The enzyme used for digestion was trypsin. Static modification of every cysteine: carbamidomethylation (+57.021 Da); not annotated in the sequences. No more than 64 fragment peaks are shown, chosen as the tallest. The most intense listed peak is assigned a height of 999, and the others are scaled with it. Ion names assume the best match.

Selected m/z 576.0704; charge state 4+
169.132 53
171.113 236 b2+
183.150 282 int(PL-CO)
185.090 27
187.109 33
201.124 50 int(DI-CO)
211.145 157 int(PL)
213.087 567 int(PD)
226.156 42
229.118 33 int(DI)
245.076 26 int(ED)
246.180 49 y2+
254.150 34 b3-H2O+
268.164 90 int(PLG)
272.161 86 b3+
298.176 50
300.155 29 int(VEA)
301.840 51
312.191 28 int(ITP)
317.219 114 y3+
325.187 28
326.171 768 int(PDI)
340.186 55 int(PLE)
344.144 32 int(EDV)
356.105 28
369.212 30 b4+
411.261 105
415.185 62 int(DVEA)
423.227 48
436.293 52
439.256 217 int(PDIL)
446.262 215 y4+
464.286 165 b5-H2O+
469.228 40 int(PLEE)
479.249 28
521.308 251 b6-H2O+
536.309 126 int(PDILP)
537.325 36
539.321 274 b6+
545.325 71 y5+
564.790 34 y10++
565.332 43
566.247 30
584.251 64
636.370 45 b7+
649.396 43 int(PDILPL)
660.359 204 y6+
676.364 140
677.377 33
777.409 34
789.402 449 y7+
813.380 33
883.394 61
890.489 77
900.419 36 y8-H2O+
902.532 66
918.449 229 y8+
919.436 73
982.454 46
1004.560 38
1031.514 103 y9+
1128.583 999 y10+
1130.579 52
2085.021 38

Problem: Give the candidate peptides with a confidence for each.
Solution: {"GITPLGPVPDILPLEEDVEAVK": "near certain"}

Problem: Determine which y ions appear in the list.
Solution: y2, y3, y4, y5, y6, y7, y8, y9 and y10.

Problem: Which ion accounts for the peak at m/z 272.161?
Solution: m/z 272.161 is labelled b3+, which refers to the first 3 residues (GIT), charge 1+.

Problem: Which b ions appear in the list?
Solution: b2, b3, b4, b6 and b7.